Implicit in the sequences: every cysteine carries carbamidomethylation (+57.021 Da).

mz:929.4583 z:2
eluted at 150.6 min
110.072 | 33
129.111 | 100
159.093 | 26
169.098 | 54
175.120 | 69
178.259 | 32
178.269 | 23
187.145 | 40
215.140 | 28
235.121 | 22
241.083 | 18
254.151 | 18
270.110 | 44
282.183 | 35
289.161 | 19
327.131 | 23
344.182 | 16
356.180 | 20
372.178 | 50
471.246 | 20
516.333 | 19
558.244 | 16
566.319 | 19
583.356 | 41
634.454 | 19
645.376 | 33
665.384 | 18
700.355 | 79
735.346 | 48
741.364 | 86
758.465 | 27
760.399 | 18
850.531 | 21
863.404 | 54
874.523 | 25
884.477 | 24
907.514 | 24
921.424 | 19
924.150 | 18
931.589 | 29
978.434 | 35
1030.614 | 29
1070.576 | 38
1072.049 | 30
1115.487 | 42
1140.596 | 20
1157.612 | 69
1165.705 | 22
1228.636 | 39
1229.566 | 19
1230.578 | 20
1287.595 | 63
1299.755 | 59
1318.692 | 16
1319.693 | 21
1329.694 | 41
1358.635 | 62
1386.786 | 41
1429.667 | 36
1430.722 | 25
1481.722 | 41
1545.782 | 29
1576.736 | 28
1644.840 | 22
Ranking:
  PAIFAAGDCAALPWQGGR [0.99]
Modified residues: only the fixed ones
Matched intensity: 24%
Bond coverage: 10 of 17
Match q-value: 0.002
Measured neutral mass: 1856.902 Da
Peptide ends: one end was not made by the enzyme
Peak identities:
y6 700.355
y1 175.120
y12 1287.595
y13 1358.635
b2 169.098
y14 1429.667
b3 282.183
y15 1576.736
W immonium 159.093
y8 884.477
y11 1230.578
y3 289.161

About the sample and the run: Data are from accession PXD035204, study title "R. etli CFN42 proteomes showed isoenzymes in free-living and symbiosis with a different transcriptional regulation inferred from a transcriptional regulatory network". The sample was taken from Rhizobium etli CFN 42. The sample: strain: CFN42; material: bacteroids from root nodules; setting: symbiosis with Phaseolus vulgaris; time: 18 days post-inoculation. Enzyme used for proteolysis: trypsin. Acquisition details: instrument LTQ, fragmentation HCD.